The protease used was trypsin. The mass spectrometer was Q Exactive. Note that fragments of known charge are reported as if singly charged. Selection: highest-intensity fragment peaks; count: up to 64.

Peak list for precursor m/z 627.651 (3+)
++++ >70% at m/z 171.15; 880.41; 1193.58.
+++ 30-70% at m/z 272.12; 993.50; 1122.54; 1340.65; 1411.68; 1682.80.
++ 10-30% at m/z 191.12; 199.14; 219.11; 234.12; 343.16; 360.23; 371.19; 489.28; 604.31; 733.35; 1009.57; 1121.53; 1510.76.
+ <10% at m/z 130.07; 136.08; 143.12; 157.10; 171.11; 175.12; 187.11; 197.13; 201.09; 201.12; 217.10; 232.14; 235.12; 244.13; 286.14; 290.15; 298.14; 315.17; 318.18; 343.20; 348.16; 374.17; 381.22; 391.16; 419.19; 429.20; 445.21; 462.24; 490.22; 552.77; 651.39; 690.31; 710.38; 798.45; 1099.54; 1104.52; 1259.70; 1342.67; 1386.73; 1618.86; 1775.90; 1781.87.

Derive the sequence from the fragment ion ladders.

The neutral mass of the precursor (m/z 627.651, 3+) is 1879.931 Da.

y series | from C-terminus | start H2O + H+ (19.018):
y1 175.12: +156.10 = R
y2 232.14: +57.02 = G
y3 360.23: +128.09 = K
y4 489.28: +129.05 = E
y5 604.31: +115.03 = D
y6 733.35: +129.04 = E
y7 880.41: +147.06 = F
y8 993.50: +113.09 = L/I
y9 1122.54: +129.04 = E
y10 1193.58: +71.04 = A
y11 1340.65: +147.07 = F
y12 1411.68: +71.03 = A
y13 1510.76: +99.08 = V
y15 1682.80: +172.04 = a gap that may be D + G (this step gives no order)
y16 1781.87: +99.07 = V
Taking the last y ion from MH+ leaves 99.07 = V

b-ion series, N-terminus onward, starting at 1.007 (a proton):
b2 199.14: +198.13 = maybe V + V
b4 371.19: +172.05 = a gap that may be D + G (this step gives no order)

These steps get as far as VV<gap 172.05>VAFAELFEDEKGR, leaving the gaps open. L is written for L/I.

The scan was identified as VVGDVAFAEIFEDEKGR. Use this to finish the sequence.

GD accounts for the 172.05 gap (calc. 172.048).
Total: 1879.932 Da calculated, 1879.931 Da from the precursor.

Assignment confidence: high, 99%
What each peak is:
- int. VA-28, 143.12
- int. VG, 157.10
- int. VA, 171.11
- a(2), 171.15
- y(1), 175.12
- int. AF-28, 191.12
- b(2), 199.14
- int. AE, 201.09
- int. AF, 219.11
- y(2), 232.14
- int. VGD, 272.12
- int. DVA, 286.14
- int. AFA, 290.15
- int. EKG, 315.17
- int. VAF, 318.18
- int. GDVA, 343.16
- a(4), 343.20
- int. FAE, 348.16
- y(3), 360.23
- b(4), 371.19
- int. AFAE, 419.19
- y(4), 489.28
- y(9)-18^2, 552.77
- y(5), 604.31
- y(6), 733.35
- y(7), 880.41
- y(8), 993.50
- y(9)-18, 1104.52
- y(9), 1122.54
- y(10), 1193.58
- y(11), 1340.65
- y(12), 1411.68
- y(13), 1510.76
- y(15), 1682.80
- y(16), 1781.87